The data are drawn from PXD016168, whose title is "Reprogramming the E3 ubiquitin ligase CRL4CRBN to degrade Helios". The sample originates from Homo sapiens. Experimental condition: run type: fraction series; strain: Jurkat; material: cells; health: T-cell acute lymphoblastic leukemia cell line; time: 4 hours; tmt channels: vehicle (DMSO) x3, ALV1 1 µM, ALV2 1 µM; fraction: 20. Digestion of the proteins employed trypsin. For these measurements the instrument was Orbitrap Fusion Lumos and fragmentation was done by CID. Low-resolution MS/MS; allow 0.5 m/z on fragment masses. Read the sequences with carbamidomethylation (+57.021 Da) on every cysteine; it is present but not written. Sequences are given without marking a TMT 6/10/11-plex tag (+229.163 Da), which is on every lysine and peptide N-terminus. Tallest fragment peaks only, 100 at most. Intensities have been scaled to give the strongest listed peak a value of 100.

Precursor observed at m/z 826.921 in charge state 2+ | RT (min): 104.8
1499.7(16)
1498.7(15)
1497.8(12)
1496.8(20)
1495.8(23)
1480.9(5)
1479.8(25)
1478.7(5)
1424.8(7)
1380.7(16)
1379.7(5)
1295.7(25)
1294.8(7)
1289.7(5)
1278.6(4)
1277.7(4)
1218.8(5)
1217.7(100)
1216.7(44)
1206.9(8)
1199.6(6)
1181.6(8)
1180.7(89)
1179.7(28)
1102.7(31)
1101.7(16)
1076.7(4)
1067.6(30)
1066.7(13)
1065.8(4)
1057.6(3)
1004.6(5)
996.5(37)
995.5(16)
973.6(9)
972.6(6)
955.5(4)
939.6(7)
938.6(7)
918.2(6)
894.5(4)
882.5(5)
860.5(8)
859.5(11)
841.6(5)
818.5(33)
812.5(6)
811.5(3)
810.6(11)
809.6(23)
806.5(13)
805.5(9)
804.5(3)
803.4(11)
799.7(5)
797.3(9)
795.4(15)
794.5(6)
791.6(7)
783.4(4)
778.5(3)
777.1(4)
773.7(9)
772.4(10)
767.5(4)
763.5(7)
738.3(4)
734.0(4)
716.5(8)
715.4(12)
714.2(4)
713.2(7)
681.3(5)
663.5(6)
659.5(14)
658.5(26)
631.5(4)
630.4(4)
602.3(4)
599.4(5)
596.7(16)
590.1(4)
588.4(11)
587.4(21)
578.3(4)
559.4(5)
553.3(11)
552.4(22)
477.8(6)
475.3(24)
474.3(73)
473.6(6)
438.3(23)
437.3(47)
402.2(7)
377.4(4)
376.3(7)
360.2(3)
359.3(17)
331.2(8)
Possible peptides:
1. EDLAGGSLEDYVR, probability 99%
PTMs: only the fixed ones
Molecular formula: C68[13C]4H114N17[15N]O26
Calculated monoisotopic mass: 1651.8256 Da
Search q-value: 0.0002
Organism: Homo sapiens
Neutral mass: 1651.827 Da
Peak identities: b2 (474.3), y3 (437.3), b10 (1216.7), y11 (1179.7), b4 (658.5), b2 isotope (475.3), y4 (552.4), b3 (587.4), b1 (359.3), y9 (995.5), b9 (1101.7), b4 isotope (659.5), y10 (1066.7), b5 (715.4), b7 (859.5), b3 isotope (588.4), b6 (772.4), b7 isotope (860.5), a1 (331.2), y8 (938.6), y12 (1294.8), b8 (972.6), y6 (794.5), b11 (1379.7), a3 (559.4), y5 (681.3), b12 (1478.7), b7-H2O (841.6), a4 (630.4), y12-NH3 (1277.7), b1 isotope (360.2)